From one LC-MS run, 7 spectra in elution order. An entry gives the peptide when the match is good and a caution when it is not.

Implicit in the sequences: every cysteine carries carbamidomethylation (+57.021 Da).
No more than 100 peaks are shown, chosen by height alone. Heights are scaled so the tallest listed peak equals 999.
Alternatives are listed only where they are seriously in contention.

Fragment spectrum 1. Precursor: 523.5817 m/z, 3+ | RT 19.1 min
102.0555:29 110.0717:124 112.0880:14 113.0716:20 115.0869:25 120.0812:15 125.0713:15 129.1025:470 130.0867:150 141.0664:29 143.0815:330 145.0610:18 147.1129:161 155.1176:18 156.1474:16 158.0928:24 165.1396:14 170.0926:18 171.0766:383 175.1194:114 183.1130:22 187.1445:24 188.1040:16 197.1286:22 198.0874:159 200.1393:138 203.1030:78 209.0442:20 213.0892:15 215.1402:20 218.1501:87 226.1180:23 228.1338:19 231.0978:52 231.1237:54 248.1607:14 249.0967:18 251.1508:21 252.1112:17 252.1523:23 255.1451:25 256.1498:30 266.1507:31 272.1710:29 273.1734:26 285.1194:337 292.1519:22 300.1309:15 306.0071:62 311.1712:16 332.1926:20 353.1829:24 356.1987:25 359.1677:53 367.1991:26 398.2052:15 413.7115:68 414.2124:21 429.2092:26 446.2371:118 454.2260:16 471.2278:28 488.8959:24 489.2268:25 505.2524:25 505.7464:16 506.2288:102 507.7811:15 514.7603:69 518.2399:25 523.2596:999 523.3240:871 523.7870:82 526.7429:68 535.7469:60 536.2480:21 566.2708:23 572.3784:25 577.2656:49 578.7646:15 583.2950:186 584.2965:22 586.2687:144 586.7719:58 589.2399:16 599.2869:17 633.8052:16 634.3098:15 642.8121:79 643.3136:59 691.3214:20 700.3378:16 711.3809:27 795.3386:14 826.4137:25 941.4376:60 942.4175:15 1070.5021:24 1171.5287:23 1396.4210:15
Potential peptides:
1. [Delta:H(2)C(2)]-SGNLTEDDKHNNAK | 0.85
2. none of these | 0.15
Calculated monoisotopic mass: 1567.7227 Da | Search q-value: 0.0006 | Protein: Plastin-3 (PLS3, P13797) | Location: 574-587 | Residues whose order the peaks leave open: S1-G2
Fragment ions: imm(E) at 102.0555, imm(H) at 110.0717, y1-H2O at 129.1025, y1-NH3 at 130.0867, a2 at 143.0815, y1 at 147.1129, b2 at 171.0766, int. LT-CO at 187.1445, int. LT-H2O at 197.1286, y2-H2O at 200.1393, int. TE-CO at 203.1030, int. TE-H2O at 213.0892, int. LT at 215.1402, y2 at 218.1501, int. NL at 228.1338, int. TE at 231.0978, int. HN at 252.1112, b3 at 285.1194, y5 2+ at 292.1519, int. NNA at 300.1309, y3 at 332.1926, y6 2+ at 356.1987, b4 at 398.2052, y7 2+ at 413.7115, y7 2+ 13C at 414.2124, y4-NH3 at 429.2092, y4 at 446.2371, y8 2+ at 471.2278, y9-H2O 2+ at 526.7429, y9 2+ at 535.7469, y9 2+ 13C at 536.2480, y5-NH3 at 566.2708, y10-H2O 2+ at 577.2656, y5 at 583.2950, y5 13C at 584.2965, y10 2+ at 586.2687, y10 2+ 13C at 586.7719, y11-H2O 2+ at 633.8052, y11-H2O 2+ 13C at 634.3098, y11 2+ at 642.8121, y11 2+ 13C at 643.3136, y12-NH3 2+ at 691.3214, y6 at 711.3809, y7 at 826.4137, y8 at 941.4376, y10 at 1171.5287

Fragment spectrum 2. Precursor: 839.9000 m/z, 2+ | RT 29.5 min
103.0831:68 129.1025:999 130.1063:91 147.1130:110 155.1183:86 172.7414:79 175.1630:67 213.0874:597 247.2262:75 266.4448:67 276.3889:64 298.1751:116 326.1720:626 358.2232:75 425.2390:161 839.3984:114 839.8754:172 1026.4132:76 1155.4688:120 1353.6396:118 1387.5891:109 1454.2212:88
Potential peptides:
1. [Delta:H(2)C(2)]-EGIVVESNHDSHMAK | 0.40
2. none of these | 0.60
Fragment ions: y1-H2O at 129.1025, y1-H2O 13C at 130.1063, y1 at 147.1130, b2 at 213.0874, a3 at 298.1751, b3 at 326.1720, b4 at 425.2390, y12 at 1353.6396

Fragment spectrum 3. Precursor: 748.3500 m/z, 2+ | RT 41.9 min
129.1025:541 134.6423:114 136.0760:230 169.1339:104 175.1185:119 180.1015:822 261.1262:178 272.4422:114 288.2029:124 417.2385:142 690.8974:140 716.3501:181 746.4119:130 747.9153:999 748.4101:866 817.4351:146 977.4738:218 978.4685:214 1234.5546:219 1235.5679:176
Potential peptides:
1. LM[Oxidation]EQCASLEELR as its M+1 isotope | 0.99
Calculated monoisotopic mass: 1493.6854 Da | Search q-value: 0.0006 | Protein: Protein adenylyltransferase SelO, mitochondrial (SELENOO, Q9BVL4) | Location: 480-491 | Residues whose order the peaks leave open: L1-M2, E3-Q4, S7-E9
Fragment ions: y1 at 175.1185, b2 at 261.1262, y2 at 288.2029, y3 at 417.2385, y6 at 746.4119, y7 at 817.4351, y8 at 977.4738, y8 13C at 978.4685, y10 at 1234.5546, y10 13C at 1235.5679

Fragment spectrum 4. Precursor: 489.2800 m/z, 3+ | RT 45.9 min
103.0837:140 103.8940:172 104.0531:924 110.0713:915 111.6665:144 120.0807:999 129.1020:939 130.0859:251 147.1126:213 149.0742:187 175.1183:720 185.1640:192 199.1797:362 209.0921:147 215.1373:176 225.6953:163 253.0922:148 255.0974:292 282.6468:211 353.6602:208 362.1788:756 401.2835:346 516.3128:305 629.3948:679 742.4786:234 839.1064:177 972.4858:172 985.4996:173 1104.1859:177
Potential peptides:
1. KQQSHNILDLLR as its M+1 isotope | 0.90
Calculated monoisotopic mass: 1463.8209 Da | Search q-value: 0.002 | Protein: Organic cation/carnitine transporter 2 (SLC22A5, O76082) | Location: 325-336 | Residues whose order the peaks leave open: K1-N6
Fragment ions: imm(H) at 110.0713, b2-H2O 2+ at 120.0807, y1 at 175.1183, b6 2+ at 362.1788, y3 at 401.2835, y4 at 516.3128, y5 at 629.3948, y6 at 742.4786

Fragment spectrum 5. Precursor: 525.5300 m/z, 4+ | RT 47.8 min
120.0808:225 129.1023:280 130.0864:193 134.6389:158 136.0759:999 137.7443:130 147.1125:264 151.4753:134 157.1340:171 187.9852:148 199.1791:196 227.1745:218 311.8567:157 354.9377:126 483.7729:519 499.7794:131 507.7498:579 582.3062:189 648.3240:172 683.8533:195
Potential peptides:
1. LLVGAYDADVDIRDYSGKK as its M+1 isotope | 0.90
Calculated monoisotopic mass: 2097.0742 Da | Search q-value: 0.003 | Protein: Ankyrin repeat domain-containing protein SOWAHC (SOWAHC, Q53LP3) | Location: 359-377 | Residues whose order the peaks leave open: V3-D7, D9-D11, I12-K18
Fragment ions: y1-H2O at 129.1023, y1-NH3 at 130.0864, imm(Y) at 136.0759, y1 at 147.1125, a2 at 199.1791, b2 at 227.1745, y8 2+ at 483.7729, y10-NH3 2+ at 582.3062, y11 2+ at 648.3240, y12 2+ at 683.8533

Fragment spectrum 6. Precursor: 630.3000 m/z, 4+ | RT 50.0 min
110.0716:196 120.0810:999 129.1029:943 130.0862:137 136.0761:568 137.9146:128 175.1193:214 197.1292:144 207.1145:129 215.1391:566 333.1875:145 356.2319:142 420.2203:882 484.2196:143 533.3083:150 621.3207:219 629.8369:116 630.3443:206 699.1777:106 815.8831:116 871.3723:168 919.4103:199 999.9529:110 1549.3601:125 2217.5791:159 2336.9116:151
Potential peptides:
1. KAMDFYDPARHNEFDFISGTR as its M+1 isotope | 0.90
Calculated monoisotopic mass: 2516.1543 Da | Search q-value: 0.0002 | Protein: Bifunctional 3'-phosphoadenosine 5'-phosphosulfate synthase 2 (PAPSS2, O95340) | Location: 560-580 | Residues whose order the peaks leave open: K1-D7, P8-D15, G19-T20
Fragment ions: imm(H) at 110.0716, imm(F) at 120.0810, imm(Y) at 136.0761, y1 at 175.1193, y3 at 333.1875, y4 at 420.2203, y5 at 533.3083, b7 at 871.3723, b15 2+ at 919.4103

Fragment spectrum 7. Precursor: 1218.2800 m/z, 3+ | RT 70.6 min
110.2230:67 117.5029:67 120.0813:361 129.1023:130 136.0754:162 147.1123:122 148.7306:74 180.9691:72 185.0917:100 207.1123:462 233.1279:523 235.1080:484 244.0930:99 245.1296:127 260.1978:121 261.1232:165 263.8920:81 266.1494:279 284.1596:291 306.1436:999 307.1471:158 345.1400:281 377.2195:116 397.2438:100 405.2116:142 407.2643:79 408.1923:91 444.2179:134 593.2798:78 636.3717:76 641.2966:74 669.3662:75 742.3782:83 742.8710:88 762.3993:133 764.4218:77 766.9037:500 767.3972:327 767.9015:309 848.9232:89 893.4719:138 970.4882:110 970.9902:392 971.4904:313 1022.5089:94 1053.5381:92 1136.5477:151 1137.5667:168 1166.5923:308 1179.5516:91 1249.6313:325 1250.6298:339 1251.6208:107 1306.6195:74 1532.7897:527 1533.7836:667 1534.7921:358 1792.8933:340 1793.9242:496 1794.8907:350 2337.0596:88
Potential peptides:
1. SFAVGMFKGQLTTDQVFPYPSVLNEEQTQFLK as its M+3 isotope | 0.85
2. SFAVGMFKGQLTTDQ[Deamidated]VFPYPSVLNEEQTQFLK as its M+2 isotope | 0.10
Calculated monoisotopic mass: 3648.8174 Da | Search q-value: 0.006 | Protein: Very long-chain specific acyl-CoA dehydrogenase, mitochondrial (ACADVL, P49748) | Location: 72-103 | Residues whose order the peaks leave open: S1-F2, G5-M6, F7-Q10, T12-D14, Q15-V16, P18-Y19, P20-V22, T28-Q29
Fragment ions (first sequence): imm(F) at 120.0813, y1-H2O at 129.1023, imm(Y) at 136.0754, y1 at 147.1123, int. PS at 185.0917, a2 at 207.1123, int. PY-CO at 233.1279, b2 at 235.1080, int. DQ at 244.0930, int. FP at 245.1296, y2 at 260.1978, int. PY at 261.1232, int. PSV-H2O at 266.1494, int. PSV at 284.1596, b3 at 306.1436, b3 13C at 307.1471, int. TDQ at 345.1400, a4 at 377.2195, int. PSVL at 397.2438, b4 at 405.2116, y3 at 407.2643, int. FPY at 408.1923, b5-H2O at 444.2179, b6 at 593.2798, y5 at 636.3717, b14 2+ at 742.3782, y6 at 764.4218, y13 2+ at 766.9037, y7 at 893.4719, y16 2+ at 970.4882, y16 2+ 13C at 970.9902, y16 2+ 13C2 at 971.4904, y8 at 1022.5089, b10 at 1053.5381, y9 at 1136.5477, b11 at 1166.5923, y10 at 1249.6313, b12-NH3 at 1250.6298, y13 at 1532.7897, y13 13C at 1533.7836, y13 13C2 at 1534.7921, y15 at 1792.8933

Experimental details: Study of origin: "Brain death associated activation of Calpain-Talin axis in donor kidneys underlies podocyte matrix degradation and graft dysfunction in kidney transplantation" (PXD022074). Organism(s): Homo sapiens. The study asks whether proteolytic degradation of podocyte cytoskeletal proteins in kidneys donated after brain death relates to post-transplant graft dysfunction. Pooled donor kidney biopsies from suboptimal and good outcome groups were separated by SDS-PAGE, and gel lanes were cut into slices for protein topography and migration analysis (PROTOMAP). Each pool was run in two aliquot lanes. Conditions of this sample: run type: fraction series; material: kidney cortex biopsy, pooled; fraction: gel slice 11. The digesting enzyme was trypsin. Instrument for these spectra: Q Exactive HF.